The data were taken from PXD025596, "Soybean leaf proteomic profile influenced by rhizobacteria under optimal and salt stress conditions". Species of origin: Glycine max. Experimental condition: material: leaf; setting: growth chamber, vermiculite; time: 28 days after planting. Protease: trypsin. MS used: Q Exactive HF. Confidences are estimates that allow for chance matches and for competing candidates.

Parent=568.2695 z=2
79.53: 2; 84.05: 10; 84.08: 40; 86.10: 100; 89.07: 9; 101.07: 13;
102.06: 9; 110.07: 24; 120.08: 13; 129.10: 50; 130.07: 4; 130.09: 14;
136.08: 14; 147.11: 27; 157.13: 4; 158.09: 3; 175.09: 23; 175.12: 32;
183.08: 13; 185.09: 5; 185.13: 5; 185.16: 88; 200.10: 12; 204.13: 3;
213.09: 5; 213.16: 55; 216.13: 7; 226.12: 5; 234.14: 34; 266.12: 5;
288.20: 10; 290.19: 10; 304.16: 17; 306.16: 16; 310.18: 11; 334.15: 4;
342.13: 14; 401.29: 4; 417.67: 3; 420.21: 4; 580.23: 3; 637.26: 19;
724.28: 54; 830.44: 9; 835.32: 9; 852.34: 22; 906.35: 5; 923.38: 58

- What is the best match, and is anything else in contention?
    VLAQSGC[Carbamidomethyl]NMR - 99%

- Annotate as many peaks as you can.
  immonium Q-NH3 84.05; immonium L/I 86.10; immonium Q 101.07; internal-LA-CO 157.13; y1-NH3 158.09; y1 175.12; internal-LA 185.13; a2 185.16; internal-AQ 200.10; b2 213.16; y2 306.16; y7-H2O 2+ 417.67; y4 580.23; y5 637.26; y6 724.28; y7-NH3 835.32; y7 852.34; y8-NH3 906.35; y8 923.38

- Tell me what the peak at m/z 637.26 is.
  m/z 637.26 is labelled y5, which refers to the last 5 residues (GCNMR), charge 1+.

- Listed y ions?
  y1, y2, y4, y5, y6, y7 and y8.

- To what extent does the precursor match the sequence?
  From the calculated m/z, 568.2710, an error of -2.6 ppm follows.

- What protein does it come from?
  phosphoenolpyruvate carboxylase (PEPC17, I1LCU6), residues 49 to 58.